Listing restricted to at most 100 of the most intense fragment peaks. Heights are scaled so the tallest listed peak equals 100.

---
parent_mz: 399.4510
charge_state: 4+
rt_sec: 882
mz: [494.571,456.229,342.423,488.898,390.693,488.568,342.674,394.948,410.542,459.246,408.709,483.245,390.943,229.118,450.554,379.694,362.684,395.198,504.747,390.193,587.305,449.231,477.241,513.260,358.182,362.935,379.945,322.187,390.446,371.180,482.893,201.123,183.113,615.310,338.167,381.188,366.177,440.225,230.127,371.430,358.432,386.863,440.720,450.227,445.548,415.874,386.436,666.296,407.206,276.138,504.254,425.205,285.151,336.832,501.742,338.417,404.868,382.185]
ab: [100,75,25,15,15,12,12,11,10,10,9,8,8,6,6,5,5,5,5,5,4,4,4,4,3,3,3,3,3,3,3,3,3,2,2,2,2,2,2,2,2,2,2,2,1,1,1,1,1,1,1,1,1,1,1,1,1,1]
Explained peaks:
y2	322.187
y3	459.246
y3++	230.127
y4	587.305
y5++	358.182
y6++	408.709
y8++	501.742
y9+++	386.863
y10++	615.310
y10+++	410.542
y11+++	456.229
y11++++	342.423
y12+++	494.571
y12++++	371.180
b2	229.118
b3	366.177
b7++	390.193
b8++	440.720
b9++	504.747
b9+++	336.832
b11+++	425.205
b12+++	477.241
b7-H2O++	381.188
a2	201.123
p-H2O++++	394.948
p-NH3++++	395.198
y11++++ 13C	342.674
y12++++ 13C	371.430
Sequence: IDHARADTQQHRF, 0.99
Modifications: none | Formula: C67H103N25O21 | Theoretical neutral mass: 1593.7760 Da | Matched intensity: 72% | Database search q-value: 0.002 | Source protein: Proteasome subunit alpha type (CHLRE_17g724350v5, A8J6K9) | Species: Chlamydomonas reinhardtii | Order not fixed by the main ion series: A6-D7

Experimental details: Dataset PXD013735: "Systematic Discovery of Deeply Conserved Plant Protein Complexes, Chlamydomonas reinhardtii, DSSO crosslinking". The biological source of the sample is Chlamydomonas reinhardtii. Sample details: run type: fraction series; strain: UTEX 90; material: whole-cell native extract; treatment: DSSO crosslinking (0.5 mM, 1 hour); extract: size exclusion chromatography fraction of native extract; fraction: SEC fraction 16. Enzymatic digestion was performed using chymotrypsin. Instrument used: Orbitrap Fusion Lumos. Fragmentation used: CID.